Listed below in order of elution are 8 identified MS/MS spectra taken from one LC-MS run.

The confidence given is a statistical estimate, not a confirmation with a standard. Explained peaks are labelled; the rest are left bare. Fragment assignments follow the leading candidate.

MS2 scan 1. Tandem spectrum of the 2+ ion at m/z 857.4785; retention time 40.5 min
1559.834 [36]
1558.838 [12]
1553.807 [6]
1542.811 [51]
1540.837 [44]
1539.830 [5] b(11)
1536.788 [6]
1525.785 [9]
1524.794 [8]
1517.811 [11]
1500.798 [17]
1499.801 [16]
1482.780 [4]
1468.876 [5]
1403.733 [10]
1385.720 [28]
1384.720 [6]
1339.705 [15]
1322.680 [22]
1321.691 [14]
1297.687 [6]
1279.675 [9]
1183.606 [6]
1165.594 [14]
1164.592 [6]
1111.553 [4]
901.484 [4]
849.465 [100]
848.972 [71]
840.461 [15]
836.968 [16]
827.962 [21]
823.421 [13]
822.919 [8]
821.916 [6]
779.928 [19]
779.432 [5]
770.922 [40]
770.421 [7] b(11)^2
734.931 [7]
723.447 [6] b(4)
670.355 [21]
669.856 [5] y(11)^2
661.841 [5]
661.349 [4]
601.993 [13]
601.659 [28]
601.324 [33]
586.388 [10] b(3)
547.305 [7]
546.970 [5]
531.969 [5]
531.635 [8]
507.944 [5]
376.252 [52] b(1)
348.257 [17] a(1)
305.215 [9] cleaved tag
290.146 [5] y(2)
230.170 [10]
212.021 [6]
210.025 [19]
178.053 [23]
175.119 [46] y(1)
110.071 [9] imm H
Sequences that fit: {"[TMTpro]-APLHQQAAFRDR": "fairly high, 90%"}
Theoretical neutral mass: 1712.9395 Da | Neutral mass: 1712.942 Da | Order not shown by the fragments: P2-L3, Q5-R10

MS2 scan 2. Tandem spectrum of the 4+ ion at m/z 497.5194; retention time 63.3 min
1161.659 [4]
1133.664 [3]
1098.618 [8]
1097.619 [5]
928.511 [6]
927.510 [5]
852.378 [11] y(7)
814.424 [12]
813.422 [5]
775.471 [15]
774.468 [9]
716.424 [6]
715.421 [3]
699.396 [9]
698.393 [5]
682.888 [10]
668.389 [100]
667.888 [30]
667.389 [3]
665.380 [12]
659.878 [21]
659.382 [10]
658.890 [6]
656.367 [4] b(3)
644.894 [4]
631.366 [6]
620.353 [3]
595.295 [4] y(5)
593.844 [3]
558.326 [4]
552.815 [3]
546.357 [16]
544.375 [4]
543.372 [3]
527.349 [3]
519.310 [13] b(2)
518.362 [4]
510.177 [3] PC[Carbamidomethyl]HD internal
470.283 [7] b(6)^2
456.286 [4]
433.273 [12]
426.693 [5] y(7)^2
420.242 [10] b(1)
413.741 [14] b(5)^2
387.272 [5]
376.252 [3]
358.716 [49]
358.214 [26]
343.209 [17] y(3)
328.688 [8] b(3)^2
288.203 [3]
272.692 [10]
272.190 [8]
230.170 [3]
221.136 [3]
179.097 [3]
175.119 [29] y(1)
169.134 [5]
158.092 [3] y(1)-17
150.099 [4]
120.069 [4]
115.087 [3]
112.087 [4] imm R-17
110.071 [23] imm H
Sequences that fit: {"[TMTpro]-DVHLGLPVPC[Carbamidomethyl]HDPAR": "high, 99%"}
Theoretical neutral mass: 1986.0430 Da | Neutral mass: 1986.048 Da | Order not shown by the fragments: L4-G5, P7-V8, P9-C10, H11-D12, P13-A14
Probably co-isolated: [TMTpro]-AGLLDGDRVLR, charge 3, m/z 496.97; its peaks: 288.203: y(2); 387.272: y(3); 433.273: b(2); 543.372: y(4); 546.357: b(3); 715.421: y(6); 774.468: b(5)

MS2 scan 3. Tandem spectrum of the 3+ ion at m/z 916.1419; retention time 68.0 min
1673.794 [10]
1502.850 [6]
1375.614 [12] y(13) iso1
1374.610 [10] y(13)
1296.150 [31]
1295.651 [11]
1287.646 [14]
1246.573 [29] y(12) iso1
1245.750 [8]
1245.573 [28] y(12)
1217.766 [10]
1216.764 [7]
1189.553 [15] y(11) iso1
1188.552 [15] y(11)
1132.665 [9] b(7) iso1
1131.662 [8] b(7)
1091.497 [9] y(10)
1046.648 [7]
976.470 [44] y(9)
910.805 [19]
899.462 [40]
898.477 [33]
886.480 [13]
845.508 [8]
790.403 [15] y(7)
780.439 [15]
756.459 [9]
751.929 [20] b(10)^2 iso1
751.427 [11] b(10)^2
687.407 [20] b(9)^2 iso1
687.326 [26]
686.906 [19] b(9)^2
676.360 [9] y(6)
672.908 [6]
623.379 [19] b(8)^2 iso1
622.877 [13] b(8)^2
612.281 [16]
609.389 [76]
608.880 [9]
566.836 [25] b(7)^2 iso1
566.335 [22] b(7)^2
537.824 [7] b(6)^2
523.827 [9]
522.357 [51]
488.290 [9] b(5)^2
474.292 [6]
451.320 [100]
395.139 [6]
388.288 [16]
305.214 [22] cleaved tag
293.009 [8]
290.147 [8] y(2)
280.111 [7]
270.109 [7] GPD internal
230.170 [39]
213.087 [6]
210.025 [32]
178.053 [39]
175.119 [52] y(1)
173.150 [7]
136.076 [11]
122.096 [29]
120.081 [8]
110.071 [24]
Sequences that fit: {"[TMTpro]-RILC[Carbamidomethyl]QVGLQEGPDGENSSLVDR": "high, 99%"}
Theoretical neutral mass: 2745.4040 Da | Neutral mass: 2745.404 Da | Order not shown by the fragments: R1-Q5, G14-E15, S17-V20

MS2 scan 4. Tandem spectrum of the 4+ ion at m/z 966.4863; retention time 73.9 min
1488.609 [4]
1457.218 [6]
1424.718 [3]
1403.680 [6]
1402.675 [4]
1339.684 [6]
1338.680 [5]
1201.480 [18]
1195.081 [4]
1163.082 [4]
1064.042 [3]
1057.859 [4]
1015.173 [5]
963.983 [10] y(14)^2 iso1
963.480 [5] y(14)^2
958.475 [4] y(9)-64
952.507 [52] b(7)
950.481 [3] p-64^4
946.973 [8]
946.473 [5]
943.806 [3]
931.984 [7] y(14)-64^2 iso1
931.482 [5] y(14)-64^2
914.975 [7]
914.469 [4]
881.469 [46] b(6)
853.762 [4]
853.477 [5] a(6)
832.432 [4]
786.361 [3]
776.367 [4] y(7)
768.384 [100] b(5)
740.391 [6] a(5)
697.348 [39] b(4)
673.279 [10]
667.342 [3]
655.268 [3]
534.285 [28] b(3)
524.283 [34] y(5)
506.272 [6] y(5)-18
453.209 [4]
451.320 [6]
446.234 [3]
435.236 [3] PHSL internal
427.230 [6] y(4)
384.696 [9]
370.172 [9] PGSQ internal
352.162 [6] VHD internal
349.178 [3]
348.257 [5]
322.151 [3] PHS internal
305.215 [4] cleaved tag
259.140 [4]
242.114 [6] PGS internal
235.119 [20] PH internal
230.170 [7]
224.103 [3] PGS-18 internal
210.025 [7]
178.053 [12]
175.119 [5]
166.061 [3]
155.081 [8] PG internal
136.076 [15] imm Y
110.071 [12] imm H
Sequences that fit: {"[TMTpro]-GGDYALAPGSQTSDLSLPDC[Carbamidomethyl]K[TMTpro]VM[Oxidation]VHDPHSLA": "fairly high, 90%"}
Theoretical neutral mass: 3861.9163 Da | Neutral mass: 3861.916 Da | Order not shown by the fragments: G1-D3, P8-L17, P18-V24, H25-D26, H28-A31

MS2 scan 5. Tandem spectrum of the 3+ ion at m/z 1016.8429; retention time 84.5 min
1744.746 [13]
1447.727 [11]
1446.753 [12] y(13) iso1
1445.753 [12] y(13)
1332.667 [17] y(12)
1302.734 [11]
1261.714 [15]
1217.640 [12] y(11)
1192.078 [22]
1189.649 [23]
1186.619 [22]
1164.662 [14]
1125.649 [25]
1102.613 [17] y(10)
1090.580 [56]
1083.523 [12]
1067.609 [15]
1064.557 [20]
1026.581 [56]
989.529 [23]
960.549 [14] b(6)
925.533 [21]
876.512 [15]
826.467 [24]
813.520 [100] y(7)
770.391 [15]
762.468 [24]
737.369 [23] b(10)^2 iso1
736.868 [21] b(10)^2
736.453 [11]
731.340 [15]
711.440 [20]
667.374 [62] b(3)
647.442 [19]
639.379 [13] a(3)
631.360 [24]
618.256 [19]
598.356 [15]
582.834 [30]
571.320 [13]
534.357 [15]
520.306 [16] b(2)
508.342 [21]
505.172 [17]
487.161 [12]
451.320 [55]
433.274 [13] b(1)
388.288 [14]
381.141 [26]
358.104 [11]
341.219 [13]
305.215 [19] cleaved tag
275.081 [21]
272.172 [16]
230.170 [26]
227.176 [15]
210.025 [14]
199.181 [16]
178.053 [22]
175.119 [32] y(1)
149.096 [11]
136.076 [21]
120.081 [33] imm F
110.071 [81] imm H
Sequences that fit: {"[TMTpro]-QSFPPVC[Carbamidomethyl]THNMLDDSSDPILTTIR": "fairly high, 90%"}
Theoretical neutral mass: 3047.5017 Da | Neutral mass: 3047.507 Da | Order not shown by the fragments: P4-V6, C7-N10, S15-D17, P18-I23

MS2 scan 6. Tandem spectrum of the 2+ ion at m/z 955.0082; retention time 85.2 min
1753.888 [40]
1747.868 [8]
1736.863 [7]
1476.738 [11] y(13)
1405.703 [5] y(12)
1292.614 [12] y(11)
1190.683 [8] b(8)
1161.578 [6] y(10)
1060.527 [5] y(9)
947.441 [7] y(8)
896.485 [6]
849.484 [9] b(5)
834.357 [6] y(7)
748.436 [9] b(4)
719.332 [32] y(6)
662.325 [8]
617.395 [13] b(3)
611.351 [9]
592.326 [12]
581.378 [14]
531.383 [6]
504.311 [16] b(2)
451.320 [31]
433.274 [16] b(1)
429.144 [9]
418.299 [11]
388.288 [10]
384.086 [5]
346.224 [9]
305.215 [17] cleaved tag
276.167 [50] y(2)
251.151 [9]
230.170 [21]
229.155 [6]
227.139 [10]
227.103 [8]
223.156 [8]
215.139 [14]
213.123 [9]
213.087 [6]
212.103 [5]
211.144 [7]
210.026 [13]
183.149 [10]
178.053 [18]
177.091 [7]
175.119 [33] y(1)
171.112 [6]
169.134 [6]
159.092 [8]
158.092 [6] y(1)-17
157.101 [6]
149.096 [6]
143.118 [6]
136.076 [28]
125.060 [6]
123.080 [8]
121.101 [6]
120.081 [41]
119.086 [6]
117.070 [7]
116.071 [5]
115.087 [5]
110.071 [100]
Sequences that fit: {"[TMTpro]-QAIMTILDQEADTR": "high, 99%"}
Theoretical neutral mass: 1907.9947 Da | Neutral mass: 1908.002 Da | Order not shown by the fragments: Q9-D12

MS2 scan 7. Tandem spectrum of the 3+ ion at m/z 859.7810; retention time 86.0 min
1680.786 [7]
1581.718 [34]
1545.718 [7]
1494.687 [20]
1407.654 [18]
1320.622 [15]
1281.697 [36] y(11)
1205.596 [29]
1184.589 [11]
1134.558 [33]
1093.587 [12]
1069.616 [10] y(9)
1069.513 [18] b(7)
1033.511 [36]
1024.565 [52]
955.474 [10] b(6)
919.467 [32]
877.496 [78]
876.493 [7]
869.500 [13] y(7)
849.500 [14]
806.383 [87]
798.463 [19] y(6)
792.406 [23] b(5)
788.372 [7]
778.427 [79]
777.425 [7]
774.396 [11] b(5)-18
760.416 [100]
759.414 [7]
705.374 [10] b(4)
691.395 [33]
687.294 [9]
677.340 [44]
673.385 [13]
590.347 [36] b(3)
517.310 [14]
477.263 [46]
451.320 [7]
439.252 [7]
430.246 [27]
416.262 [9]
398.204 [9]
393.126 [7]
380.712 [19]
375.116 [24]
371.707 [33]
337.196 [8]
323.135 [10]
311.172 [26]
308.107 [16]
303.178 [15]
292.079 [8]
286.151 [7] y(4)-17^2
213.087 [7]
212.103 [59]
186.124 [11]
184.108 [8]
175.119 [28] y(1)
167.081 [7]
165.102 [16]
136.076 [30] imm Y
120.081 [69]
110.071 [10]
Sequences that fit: {"[TMTpro]-AVDDSYNVQPDTVAPIWNLR": "high, 99%"}
Theoretical neutral mass: 2576.3196 Da | Neutral mass: 2576.321 Da | Order not shown by the fragments: A1-D3, V8-Q9, P10-D11, T12-V13, P15-L19
Probably co-isolated: [TMTpro]-GDITSVFC[Carbamidomethyl]MTEPNVSSSDATNIEC[Carbamidomethyl]TIQR, charge 4, m/z 859.91; its peaks: 303.178: y(2); 416.262: y(3); 477.263: b(2); 517.310: y(4); 677.340: y(5); 691.395: b(4); 778.427: b(5); 806.383: y(6); 877.496: b(6); 919.467: y(7); 1024.565: b(7); 1033.511: y(8); 1134.558: y(9); 1184.589: b(8); 1205.596: y(10); 1320.622: y(11); 1407.654: y(12); 1494.687: y(13); 1545.718: b(11); 1581.718: y(14); 1680.786: y(15)

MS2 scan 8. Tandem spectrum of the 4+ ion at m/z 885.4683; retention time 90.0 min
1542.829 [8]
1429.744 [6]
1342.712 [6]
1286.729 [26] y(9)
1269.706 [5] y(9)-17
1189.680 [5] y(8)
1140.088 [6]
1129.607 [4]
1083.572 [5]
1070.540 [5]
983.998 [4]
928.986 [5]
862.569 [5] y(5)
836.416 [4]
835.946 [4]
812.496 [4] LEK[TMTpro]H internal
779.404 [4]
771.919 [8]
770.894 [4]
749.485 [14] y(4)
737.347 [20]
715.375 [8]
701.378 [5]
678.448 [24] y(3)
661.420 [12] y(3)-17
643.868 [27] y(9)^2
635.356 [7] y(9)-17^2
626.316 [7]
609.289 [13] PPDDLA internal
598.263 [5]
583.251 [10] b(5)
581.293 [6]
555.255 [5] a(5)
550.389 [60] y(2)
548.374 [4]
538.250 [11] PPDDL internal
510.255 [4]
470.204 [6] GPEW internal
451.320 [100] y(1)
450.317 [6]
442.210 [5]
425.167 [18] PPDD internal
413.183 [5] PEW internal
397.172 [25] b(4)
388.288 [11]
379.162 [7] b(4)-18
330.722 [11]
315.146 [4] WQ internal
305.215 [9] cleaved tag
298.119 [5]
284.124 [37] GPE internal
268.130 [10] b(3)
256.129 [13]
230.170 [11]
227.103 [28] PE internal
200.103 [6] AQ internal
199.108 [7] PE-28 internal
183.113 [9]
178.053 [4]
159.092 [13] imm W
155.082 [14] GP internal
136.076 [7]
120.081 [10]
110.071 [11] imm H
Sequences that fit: {"[Acetyl]-AGPEWQSLEQC[Carbamidomethyl]LEK[TMTpro]HLPPDDLAQVK[TMTpro]": "fairly high, 90%"}
Theoretical neutral mass: 3537.8423 Da | Neutral mass: 3537.844 Da | Order not shown by the fragments: A1-P3, Q6-L16, P18-D20

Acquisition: Organisms in this study: Acyrthosiphon pisum and Mus musculus. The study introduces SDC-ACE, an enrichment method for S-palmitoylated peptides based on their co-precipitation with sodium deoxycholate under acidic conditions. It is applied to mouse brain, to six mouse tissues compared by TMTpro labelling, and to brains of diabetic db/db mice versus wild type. Carbonate membrane enrichment, NEM blocking of free cysteines, Lys-C/trypsin digestion, TMTpro labelling, SDC acid precipitation, DTT de-palmitoylation and iodoacetamide alkylation, high-pH RP fractionation into 20 fractions; nanoLC C18, Orbitrap Exploris 480, HCD. Conditions of this sample: material: tissue membrane protein fraction (pooled TMT mix of six tissues); tmt channels: kidney, heart, brain, liver, brown adipose tissue, white adipose tissue (2 replicates each), tissue mixture; extract: SDC-ACE enriched de-palmitoylated peptides; method: TMTpro labelling, high pH RP fractionation, Orbitrap Exploris 480, HCD; fraction: high pH fraction 04. Digestion: trypsin. Peptide fragmentation: HCD.